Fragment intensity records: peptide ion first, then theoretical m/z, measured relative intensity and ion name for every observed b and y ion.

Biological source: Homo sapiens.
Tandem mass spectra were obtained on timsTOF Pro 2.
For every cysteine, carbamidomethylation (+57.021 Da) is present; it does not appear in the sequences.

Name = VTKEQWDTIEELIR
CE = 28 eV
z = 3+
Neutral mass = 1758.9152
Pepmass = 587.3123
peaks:
288.203 = 41.8 [y2], 329.218 = 35.8 [b3], 401.287 = 55.2 [y3], 458.261 = 100.0 [b4], 494.740 = 31.3 [b8²⁺]
530.330 = 65.7 [y4], 586.320 = 14.9 [b5], 659.372 = 82.1 [y5], 772.399 = 32.8 [b6], 772.456 = 50.7 [y6]
830.931 = 34.3 [y13²⁺], 873.504 = 40.3 [y7], 887.426 = 73.1 [b7], 988.473 = 73.1 [b8], 988.531 = 97.0 [y8]

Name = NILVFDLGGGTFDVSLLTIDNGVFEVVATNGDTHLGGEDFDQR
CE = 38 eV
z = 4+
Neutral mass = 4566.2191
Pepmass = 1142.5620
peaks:
303.178 = 21.6 [y2], 341.218 = 100.0 [b3], 440.287 = 45.0 [b4], 587.355 = 35.1 [b5], 680.300 = 39.6 [y5]
702.382 = 37.8 [b6], 815.466 = 33.3 [b7], 831.361 = 9.0 [y15²⁺], 872.488 = 22.5 [b8], 929.509 = 36.9 [b9]
965.948 = 40.6 [y18²⁺], 1030.469 = 26.1 [y19²⁺], 1036.469 = 9.9 [y9], 1087.578 = 26.1 [b11], 1173.528 = 41.4 [y10]
1182.049 = 22.5 [y22²⁺], 1239.070 = 37.8 [y23²⁺], 1296.583 = 65.8 [y24²⁺], 1349.674 = 9.0 [b13], 1353.125 = 44.1 [y25²⁺]
1403.649 = 21.6 [y26²⁺], 1448.742 = 12.6 [b14], 1460.191 = 9.0 [y27²⁺], 1535.774 = 9.0 [b15], 1560.249 = 11.7 [y29²⁺]

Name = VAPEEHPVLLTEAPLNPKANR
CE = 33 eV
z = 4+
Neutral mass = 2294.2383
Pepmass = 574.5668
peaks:
360.199 = 38.1 [y3], 406.741 = 26.6 [y7²⁺], 455.267 = 36.0 [y8²⁺], 488.294 = 28.8 [y4], 490.785 = 43.2 [y9²⁺]
585.347 = 66.9 [y5], 605.831 = 35.3 [y11²⁺], 699.390 = 28.1 [y6], 718.915 = 30.2 [y13²⁺], 760.362 = 46.8 [b7]
812.474 = 14.4 [y7], 859.431 = 20.9 [b8], 909.526 = 100.0 [y8], 980.564 = 7.2 [y9], 1014.547 = 38.8 [y18²⁺]
1109.606 = 46.0 [y10], 1323.738 = 23.0 [y12]

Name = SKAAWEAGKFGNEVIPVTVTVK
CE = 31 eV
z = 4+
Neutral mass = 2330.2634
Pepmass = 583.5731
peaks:
337.169 = 73.7 [b6²⁺], 347.229 = 17.5 [y3], 358.208 = 36.8 [b4], 372.237 = 91.2 [y7²⁺], 478.313 = 38.6 [y9²⁺]
544.288 = 82.5 [b5], 547.345 = 91.2 [y5], 624.312 = 100.0 [b12²⁺], 646.413 = 49.1 [y6], 673.330 = 94.7 [b6]
688.833 = 40.4 [b13²⁺], 738.367 = 61.4 [b14²⁺], 743.466 = 77.2 [y7], 801.389 = 43.8 [b8], 856.550 = 42.1 [y8]
1043.552 = 82.5 [b20²⁺]